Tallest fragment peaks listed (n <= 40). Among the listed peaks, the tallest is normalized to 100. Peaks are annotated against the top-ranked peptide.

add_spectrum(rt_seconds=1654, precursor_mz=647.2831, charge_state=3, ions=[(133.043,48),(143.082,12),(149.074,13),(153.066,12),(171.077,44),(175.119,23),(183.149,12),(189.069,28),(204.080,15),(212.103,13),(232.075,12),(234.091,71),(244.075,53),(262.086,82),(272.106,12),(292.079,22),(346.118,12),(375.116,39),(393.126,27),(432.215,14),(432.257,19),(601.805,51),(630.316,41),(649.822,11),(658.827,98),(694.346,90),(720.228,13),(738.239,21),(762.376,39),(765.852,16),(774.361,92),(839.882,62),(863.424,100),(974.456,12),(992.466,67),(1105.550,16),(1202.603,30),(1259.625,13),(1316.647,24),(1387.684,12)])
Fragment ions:
y1: 175.12
y3: 432.26
y6: 762.38
y7: 863.42
y7^2: 432.22
y8: 992.47
y9: 1105.55
y10: 1202.60
y10^2: 601.81
y11: 1259.63
y11^2: 630.32
y12: 1316.65
y12^2: 658.83
y13: 1387.68
y13^2: 694.35
y14^2: 774.36
y15^2: 839.88
b2: 262.09
b3: 393.13
b7: 738.24
y8-H2O: 974.46
y12-H2O^2: 649.82
y14-NH3^2: 765.85
b2-H2O: 244.08
b3-H2O: 375.12
b7-H2O: 720.23
a1: 133.04
a2: 234.09
internal C[Carbamidomethyl]A-CO: 204.08
internal GGP: 212.10
internal C[Carbamidomethyl]A: 232.08
internal MC[Carbamidomethyl]: 292.08
internal C[Carbamidomethyl]AGG: 346.12
Suggested sequence: C[Carbamidomethyl]TMC[Carbamidomethyl]AGGPLETNSEKER (0.99)
Chemical formula: C75H126N24O30S3
Precursor error: +2.1 ppm
Share of listed intensity explained: 91%
Cleavages seen: 12 of 16
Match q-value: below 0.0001
Residues the ladder does not order: C1-T2, N12-E14, K15-E16

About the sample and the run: Species in the dataset: Sulfurospirillum multivorans and Sulfurospirillum cavolei NBRC 109482. Conditions of this sample: material: cells; extract: crude extract, short SDS gel cleanup. The enzyme used for digestion was trypsin. The instrument was Orbitrap Fusion, and the fragmentation method was HCD.